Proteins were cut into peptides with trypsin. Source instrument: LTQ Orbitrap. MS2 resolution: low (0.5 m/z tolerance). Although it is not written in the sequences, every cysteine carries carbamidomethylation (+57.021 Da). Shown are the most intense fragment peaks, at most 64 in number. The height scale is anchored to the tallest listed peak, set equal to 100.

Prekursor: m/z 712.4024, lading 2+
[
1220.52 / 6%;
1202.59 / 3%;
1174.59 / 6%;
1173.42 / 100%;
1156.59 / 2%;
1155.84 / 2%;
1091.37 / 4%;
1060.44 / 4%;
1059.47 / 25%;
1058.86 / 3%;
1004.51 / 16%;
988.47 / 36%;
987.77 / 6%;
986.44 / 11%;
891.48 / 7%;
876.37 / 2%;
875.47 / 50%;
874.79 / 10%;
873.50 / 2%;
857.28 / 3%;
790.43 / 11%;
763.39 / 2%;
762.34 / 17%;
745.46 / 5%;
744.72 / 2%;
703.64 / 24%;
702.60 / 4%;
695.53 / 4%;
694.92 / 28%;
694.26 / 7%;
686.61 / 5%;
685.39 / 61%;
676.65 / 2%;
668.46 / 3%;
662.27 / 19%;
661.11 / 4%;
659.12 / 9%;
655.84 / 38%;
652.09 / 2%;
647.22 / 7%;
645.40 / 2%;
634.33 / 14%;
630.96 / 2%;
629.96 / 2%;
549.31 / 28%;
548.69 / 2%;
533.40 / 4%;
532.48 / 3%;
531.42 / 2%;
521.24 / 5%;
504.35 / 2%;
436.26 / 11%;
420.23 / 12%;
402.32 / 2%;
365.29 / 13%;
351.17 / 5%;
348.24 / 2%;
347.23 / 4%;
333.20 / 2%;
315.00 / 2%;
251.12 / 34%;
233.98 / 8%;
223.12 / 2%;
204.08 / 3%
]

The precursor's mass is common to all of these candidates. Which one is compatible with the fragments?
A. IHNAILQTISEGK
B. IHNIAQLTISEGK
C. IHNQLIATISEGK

Best fit: A
Series b and y, matched ions: 21 for A, 17 for B and 15 for C.

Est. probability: 0.99
Fragment annotation:
m/z 204.08: y2
m/z 333.20: y3
m/z 420.23: y4
m/z 533.40: y5
m/z 634.33: y6
m/z 762.34: y7
m/z 875.47: y8
m/z 988.47: y9
m/z 1059.47: y10
m/z 655.84: y12++
m/z 251.12: b2
m/z 365.29: b3
m/z 436.26: b4
m/z 549.31: b5
m/z 662.27: b6
m/z 790.43: b7
m/z 891.48: b8
m/z 1004.51: b9
m/z 1220.52: b11
m/z 1156.59: y11-NH3
m/z 347.23: b3-H2O
m/z 531.42: b5-H2O
m/z 645.40: b6-NH3
m/z 873.50: b8-H2O
m/z 986.44: b9-H2O
m/z 1202.59: b11-H2O
m/z 223.12: a2
m/z 703.64: parent-H2O++
m/z 763.39: y7 isotope
m/z 876.37: y8 isotope
m/z 1060.44: y10 isotope